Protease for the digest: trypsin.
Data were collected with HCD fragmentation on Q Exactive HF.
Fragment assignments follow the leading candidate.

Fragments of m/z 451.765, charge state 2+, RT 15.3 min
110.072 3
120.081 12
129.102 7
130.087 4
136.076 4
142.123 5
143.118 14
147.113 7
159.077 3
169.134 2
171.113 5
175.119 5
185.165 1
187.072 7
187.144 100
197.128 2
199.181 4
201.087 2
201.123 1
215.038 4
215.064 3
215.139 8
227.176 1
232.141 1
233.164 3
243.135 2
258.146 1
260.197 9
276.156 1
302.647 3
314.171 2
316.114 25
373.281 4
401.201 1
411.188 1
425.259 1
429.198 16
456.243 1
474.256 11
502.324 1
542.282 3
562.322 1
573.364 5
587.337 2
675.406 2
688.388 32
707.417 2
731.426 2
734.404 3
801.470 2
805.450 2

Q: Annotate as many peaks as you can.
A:
ion	m/z
y1+ +K	147.11
y2+ +I	260.20
y3+ +L	373.28
y4+ +E	502.32
y5+ +A	573.36
y6+ +D	688.39
y7+ +I	801.47
b2+ +TI	215.14
b4+ +DA	401.20
y1-H2O+	129.10
y1-NH3+	130.09
b2-H2O+	197.13
a2+	187.14
internal DA-CO	159.08
internal DA	187.07
internal LI-CO	199.18
internal AE	201.09
internal LI	227.18
internal EL	243.14
internal AEL	314.17
internal DAE	316.11
internal IDAE	429.20

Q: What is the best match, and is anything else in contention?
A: TIDAELIK, probability 99%

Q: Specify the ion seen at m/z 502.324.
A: The ion observed at m/z 502.324 is y4+. It represents the last 4 residues (ELIK), charge 1+.

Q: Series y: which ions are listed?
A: y1, y2, y3, y4, y5, y6 and y7.